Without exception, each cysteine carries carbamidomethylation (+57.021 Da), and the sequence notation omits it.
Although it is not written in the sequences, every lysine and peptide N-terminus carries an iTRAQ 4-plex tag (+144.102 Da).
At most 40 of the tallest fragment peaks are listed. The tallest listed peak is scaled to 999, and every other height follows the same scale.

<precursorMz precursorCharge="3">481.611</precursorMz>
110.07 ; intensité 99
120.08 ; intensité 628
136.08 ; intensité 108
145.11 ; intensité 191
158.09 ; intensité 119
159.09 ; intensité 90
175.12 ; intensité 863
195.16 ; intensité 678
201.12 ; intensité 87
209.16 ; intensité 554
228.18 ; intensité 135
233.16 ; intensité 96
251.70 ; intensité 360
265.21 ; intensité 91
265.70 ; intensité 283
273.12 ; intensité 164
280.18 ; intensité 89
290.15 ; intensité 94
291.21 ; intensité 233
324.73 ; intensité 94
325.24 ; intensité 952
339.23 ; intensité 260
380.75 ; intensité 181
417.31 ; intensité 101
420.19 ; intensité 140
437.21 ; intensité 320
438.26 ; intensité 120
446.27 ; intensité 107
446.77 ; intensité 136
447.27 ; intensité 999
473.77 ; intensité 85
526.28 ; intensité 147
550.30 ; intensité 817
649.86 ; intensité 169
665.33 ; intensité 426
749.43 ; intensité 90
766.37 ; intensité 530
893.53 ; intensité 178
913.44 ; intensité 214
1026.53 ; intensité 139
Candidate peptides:
#1 KLFTDLFDR - high
PTMs: only the fixed ones; Elemental formula: C62[13C]6H107N15[15N]2O17; Calculated mass: 1441.8173 Da; Share of listed intensity explained: 66%; Backbone bonds with an ion: 8 of 8; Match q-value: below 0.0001
Peak labels:
120.08,imm. F
145.11,cleaved tag
158.09,y1-NH3
175.12,y1
209.16,b1^2
265.70,b2^2
273.12,y2-NH3
290.15,y2
339.23,b3^2
380.75,b4-H2O^2
417.31,b1
420.19,y3-NH3
437.21,y3
438.26,b5-H2O^2
447.27,b5^2
550.30,y4
665.33,y5
766.37,y6
893.53,b5
913.44,y7
1026.53,y8

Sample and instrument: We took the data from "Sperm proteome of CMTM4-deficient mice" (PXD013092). The sample comes from Mus musculus. Conditions of this sample: material: sperm; itraq mix: Cmtm4 knockout and wild type. Cleavage enzyme: trypsin. Recorded on Q Exactive.